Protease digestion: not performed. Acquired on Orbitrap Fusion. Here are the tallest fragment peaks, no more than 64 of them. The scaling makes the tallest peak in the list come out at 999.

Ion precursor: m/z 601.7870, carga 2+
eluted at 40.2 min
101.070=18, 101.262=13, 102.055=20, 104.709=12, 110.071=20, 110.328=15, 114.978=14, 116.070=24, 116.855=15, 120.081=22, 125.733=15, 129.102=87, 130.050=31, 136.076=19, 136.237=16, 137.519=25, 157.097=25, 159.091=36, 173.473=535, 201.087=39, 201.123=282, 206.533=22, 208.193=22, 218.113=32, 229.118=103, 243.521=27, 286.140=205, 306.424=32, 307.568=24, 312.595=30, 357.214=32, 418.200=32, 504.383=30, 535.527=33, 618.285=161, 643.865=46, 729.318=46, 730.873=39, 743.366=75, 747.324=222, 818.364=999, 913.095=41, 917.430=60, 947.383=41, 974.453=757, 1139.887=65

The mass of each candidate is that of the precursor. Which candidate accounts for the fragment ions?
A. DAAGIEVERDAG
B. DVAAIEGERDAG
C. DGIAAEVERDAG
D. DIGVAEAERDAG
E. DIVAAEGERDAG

DIGVAEAERDAG, candidate D.

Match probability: 0.99
Ion assignments:
ion	m/z
imm. E	102.06
int. GV-CO	129.10
int. GV	157.10
int. AE	201.09
a2	201.12
b2	229.12
b3	286.14
y4	418.20
y6	618.29
y7-H2O	729.32
y7	747.32
y8	818.36
y9	917.43
y10	974.45